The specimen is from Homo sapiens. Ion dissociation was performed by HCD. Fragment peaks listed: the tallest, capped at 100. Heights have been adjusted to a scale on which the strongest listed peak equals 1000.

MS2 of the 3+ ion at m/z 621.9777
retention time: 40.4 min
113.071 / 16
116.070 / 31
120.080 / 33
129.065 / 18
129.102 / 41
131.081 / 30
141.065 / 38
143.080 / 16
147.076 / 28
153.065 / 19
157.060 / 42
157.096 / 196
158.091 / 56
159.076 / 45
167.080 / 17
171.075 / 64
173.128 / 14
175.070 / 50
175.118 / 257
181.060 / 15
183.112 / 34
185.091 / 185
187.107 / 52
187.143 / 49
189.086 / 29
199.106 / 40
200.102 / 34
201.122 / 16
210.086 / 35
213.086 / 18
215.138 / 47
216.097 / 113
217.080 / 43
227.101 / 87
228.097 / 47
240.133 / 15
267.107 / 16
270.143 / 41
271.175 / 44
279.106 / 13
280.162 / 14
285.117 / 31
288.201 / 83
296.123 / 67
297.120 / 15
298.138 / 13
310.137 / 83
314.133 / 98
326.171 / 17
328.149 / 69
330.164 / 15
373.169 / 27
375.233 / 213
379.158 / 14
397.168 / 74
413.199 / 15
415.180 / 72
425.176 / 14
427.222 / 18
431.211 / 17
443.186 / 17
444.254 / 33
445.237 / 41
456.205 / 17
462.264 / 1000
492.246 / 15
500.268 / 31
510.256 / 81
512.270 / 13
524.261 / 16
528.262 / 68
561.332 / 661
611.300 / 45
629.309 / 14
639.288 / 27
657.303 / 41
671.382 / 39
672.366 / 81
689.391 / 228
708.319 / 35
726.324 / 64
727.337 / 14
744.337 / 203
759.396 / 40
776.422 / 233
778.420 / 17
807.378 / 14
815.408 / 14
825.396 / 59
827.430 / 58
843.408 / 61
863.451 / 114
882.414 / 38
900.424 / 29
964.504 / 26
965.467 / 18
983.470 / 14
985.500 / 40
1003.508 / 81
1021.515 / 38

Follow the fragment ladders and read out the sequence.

The uncharged mass of the precursor at m/z 621.9777 (3+) is 1862.911 Da.

y series (read from the C-terminus; start 19.018, water plus a proton):
y1 175.118: +156.100 = R
y2 288.201: +113.083 = L/I
y3 375.233: +87.032 = S
y4 462.264: +87.031 = S
y5 561.332: +99.068 = V
y6 689.391: +128.059 = Q
y7 776.422: +87.031 = S
y8 863.451: +87.029 = S
y9 964.504: +101.053 = T
y10 1021.515: +57.011 = G
What is left from the last y ion to MH+: 842.40 = an unread stretch

b series from the N-terminal end, starting value H+ (1.007):
b2 185.091: +184.084 = a gap, perhaps P + S
b3 314.133: +129.042 = E
b4 415.180: +101.047 = T
b5 528.262: +113.082 = L/I
b6 629.309: +101.047 = T
b7 744.337: +115.028 = D
b8 843.408: +99.071 = V
b9 900.424: +57.016 = G

So far the sequence reads (184.084 Da)ETLTDVGTSSQVSSLR, with masses in place of the unread parts. I and L are not distinguished.

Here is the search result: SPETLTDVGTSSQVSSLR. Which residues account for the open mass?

184.084 Da is SP, whose residues add up to 184.085.
Calculated mass 1862.922 Da; observed 1862.911 Da.

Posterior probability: 99%
Labelled peaks:
m/z 131.081: int GT-CO
m/z 141.065: int GT-H2O
m/z 147.076: int SS-CO
m/z 157.060: int SS-H2O
m/z 157.096: a2
m/z 158.091: y1-NH3
m/z 159.076: int GT
m/z 167.080: b2-H2O
m/z 171.075: int TS-H2O
m/z 173.128: int SL-CO
m/z 175.070: int SS
m/z 175.118: y1
m/z 183.112: int SL-H2O
m/z 185.091: b2
m/z 187.107: int VS
m/z 187.143: int TL-CO
m/z 189.086: int TS
m/z 199.106: int PE-CO
m/z 201.122: int SL
m/z 215.138: int TL
m/z 216.097: int SQ
m/z 217.080: int TD
m/z 227.101: int PE
m/z 271.175: y2-NH3
m/z 288.201: y2
m/z 296.123: b3-H2O
m/z 310.137: int PET-H2O
m/z 314.133: b3
m/z 328.149: int PET
m/z 330.164: int LTD
m/z 373.169: int TDVG
m/z 375.233: y3
m/z 397.168: b4-H2O
m/z 415.180: b4
m/z 431.211: int TLTD
m/z 444.254: y4-H2O
m/z 445.237: y4-NH3
m/z 462.264: y4
m/z 500.268: a5
m/z 510.256: b5-H2O
m/z 528.262: b5
m/z 561.332: y5
m/z 611.300: b6-H2O
m/z 629.309: b6
m/z 657.303: int PETLTD
m/z 671.382: y6-H2O
m/z 672.366: y6-NH3
m/z 689.391: y6
m/z 726.324: b7-H2O
m/z 744.337: b7
m/z 759.396: y7-NH3
m/z 776.422: y7
m/z 815.408: a8
m/z 825.396: b8-H2O
m/z 843.408: b8
m/z 863.451: y8
m/z 882.414: b9-H2O
m/z 900.424: b9
m/z 964.504: y9
m/z 983.470: b10-H2O
m/z 1003.508: y10-H2O
m/z 1021.515: y10